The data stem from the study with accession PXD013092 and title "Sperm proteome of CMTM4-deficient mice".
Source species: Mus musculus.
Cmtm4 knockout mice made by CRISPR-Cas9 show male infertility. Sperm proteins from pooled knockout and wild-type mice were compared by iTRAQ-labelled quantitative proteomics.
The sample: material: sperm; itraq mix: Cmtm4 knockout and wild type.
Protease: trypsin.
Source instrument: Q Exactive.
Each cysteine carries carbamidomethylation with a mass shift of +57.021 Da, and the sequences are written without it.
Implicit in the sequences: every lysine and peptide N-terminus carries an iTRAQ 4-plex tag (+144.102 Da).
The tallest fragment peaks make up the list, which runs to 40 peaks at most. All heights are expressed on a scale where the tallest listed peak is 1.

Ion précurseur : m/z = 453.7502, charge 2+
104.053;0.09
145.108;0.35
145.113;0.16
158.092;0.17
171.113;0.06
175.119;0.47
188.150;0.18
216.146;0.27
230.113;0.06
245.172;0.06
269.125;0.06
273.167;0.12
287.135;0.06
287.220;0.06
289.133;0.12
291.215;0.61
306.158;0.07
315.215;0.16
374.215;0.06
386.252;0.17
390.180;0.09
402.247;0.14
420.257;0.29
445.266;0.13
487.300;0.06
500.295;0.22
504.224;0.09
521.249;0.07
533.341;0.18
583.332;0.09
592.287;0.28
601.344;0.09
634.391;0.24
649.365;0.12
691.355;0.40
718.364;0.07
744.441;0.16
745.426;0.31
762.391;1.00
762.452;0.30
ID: AVANTMR
How sure: 99%
Modifications: only the fixed ones
Monoisotopic mass: 905.4875 Da
Mass error: -1.8 ppm
Intensity explained: 47%
Backbone bonds with an ion: 6 of 6
Residues the ladder does not order: none
Peaks accounted for: imm M at 104.053, tag ion at 145.108, y1-NH3 at 158.092, internal VA at 171.113, y1 at 175.119, a1 at 188.150, b1 at 216.146, internal ANT-H2O at 269.125, internal ANT at 287.135, a2 at 287.220, y2-NH3 at 289.133, y2 at 306.158, b2 at 315.215, b3 at 386.252, y3-NH3 at 390.180, b4 at 500.295, y4-NH3 at 504.224, y4 at 521.249, b5-H2O at 583.332, y5 at 592.287, b5 at 601.344, y6 at 691.355